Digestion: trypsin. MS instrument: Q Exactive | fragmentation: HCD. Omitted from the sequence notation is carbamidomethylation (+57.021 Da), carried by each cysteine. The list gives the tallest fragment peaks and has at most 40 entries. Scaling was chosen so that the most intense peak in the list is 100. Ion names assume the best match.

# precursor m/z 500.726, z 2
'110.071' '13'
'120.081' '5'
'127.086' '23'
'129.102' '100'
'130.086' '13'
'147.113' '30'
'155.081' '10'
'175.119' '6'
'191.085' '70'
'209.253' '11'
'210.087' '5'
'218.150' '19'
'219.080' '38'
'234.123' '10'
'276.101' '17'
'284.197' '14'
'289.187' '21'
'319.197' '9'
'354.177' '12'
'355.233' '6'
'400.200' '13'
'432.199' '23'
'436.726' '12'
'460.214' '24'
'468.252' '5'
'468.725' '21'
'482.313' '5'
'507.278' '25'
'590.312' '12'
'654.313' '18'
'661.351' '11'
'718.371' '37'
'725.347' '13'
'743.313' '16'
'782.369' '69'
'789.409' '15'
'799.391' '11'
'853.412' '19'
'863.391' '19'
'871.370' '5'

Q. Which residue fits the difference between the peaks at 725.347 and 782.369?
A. That is a gap of 57.022, so it matches glycine (G) (residue mass 57.021).

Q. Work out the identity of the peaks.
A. y1 (147.113), y2 (218.150), y3 (319.197), y5 (507.278), y6 (654.313), y7 (725.347), y8 (782.369), y9 (853.412), b2 (219.080), b3 (276.101), y1-H2O (129.102), y1-NH3 (130.086), y6-CH4SO (590.312), y7-CH4SO (661.351), y7-H2O++ (354.177), y8-CH4SO (718.371), y9-CH4SO (789.409), b2-CH4SO (155.081), a2 (191.085), parent-CH4SO++ (468.725)

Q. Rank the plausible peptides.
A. M(+15.99)AGAM(+15.99)STTAK
Probability: 99%
Other contenders: none in contention

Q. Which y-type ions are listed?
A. y1, y2, y3, y5, y6, y7, y8 and y9.

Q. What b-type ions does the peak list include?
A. b2 and b3.

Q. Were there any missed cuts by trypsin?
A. No missed cleavages.

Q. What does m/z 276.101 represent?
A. The signal at m/z 276.101 is annotated b3: the first 3 residues (MAG), charge 1+.